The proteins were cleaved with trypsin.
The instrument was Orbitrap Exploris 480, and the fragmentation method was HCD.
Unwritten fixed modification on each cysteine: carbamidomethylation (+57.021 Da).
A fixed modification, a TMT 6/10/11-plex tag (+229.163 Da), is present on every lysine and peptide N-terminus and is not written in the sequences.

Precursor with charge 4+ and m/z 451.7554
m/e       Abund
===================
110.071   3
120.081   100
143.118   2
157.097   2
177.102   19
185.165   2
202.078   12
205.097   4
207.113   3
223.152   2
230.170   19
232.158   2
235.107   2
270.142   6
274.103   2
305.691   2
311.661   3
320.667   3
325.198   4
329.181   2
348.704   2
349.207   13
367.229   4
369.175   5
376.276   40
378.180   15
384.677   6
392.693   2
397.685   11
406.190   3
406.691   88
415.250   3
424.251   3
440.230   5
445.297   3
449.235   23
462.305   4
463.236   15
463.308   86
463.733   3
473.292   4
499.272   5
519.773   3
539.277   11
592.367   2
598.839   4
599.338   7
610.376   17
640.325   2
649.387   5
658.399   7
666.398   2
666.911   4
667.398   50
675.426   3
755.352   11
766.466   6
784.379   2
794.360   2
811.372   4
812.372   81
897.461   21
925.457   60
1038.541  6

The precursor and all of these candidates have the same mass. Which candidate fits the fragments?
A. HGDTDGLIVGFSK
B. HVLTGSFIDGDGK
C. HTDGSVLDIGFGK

A; HGDTDGLIVGFSK. Matched b and y ions stand at 21 for A, 2 for B and 4 for C.

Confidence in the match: 99%
Peak labels: 120.081 imm F | 406.691 b6 2+ | 463.308 y2 | 812.372 b6 | 925.457 b7 | 667.398 y4 | 376.276 y1 | 897.461 a7 | 230.170 tag ion | 177.102 internal GF-CO | 610.376 y3 | 463.236 b7 2+ | 378.180 b5 2+ | 755.352 b5 | 397.685 b6-H2O 2+ | 539.277 b3 | 766.466 y5 | 270.142 b3 2+ | 1038.541 b8 | 649.387 y4-H2O | 369.175 b5-H2O 2+ | 367.229 b1 | 205.097 internal GF | 325.198 y4-H2O 2+ | 311.661 b4-H2O 2+ | 445.297 y2-H2O | 207.113 internal FS-CO | 110.071 imm H | 320.667 b4 2+ | 519.773 b8 2+ | 424.251 b2 | 232.158 y2 2+ | 305.691 y3 2+ | 157.097 internal VG | 784.379 a6 | 235.107 internal FS | 794.360 b6-H2O | 592.367 y3-H2O | 640.325 b4 | 223.152 y2-H2O 2+ | 274.103 internal GDT